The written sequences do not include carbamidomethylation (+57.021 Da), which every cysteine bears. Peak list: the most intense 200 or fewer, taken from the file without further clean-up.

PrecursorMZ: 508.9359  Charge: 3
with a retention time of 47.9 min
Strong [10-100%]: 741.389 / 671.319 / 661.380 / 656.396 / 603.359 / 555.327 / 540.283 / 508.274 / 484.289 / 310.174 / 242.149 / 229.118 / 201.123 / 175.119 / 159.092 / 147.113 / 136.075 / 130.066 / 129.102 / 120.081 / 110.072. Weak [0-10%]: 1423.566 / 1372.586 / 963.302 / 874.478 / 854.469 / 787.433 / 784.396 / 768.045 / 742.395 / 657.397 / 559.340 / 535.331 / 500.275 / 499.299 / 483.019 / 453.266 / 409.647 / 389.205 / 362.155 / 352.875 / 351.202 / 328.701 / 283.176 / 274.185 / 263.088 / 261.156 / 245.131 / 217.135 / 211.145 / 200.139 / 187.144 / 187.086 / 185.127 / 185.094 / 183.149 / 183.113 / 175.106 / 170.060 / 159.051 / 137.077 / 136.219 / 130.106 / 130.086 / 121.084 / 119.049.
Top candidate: RLVDAADLMMVYK (99%)
Mods: none
Calculated monoisotopic mass: 1523.7840 Da
Precursor error: +1.2 ppm
Bond coverage: 7 of 12
Protein match: Lengsin (TGGT1_273490, S7WJT1)
Protein positions: 237-249
Species: Toxoplasma gondii
Measured neutral mass: 1523.786 Da
Residues whose order the peaks leave open: R1-D4, A6-D7, M10-V11
Labelled peaks: 147.113 y1, 310.174 y2, 540.283 y4, 671.319 y5, 784.396 y6, 484.289 b4, 555.327 b5, 741.389 b7, 854.469 b8, 129.102 y1-H2O, 130.086 y1-NH3, 362.155 internal MMV, 136.075 Imm-Y, 130.106 y1-H2O iso1, 137.077 Imm-Y iso1, 742.395 b7 iso1

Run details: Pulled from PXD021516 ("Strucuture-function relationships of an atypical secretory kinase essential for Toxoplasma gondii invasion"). organism=Toxoplasma gondii GT1. Digestion enzyme: trypsin. Spectrometer: Q Exactive Plus.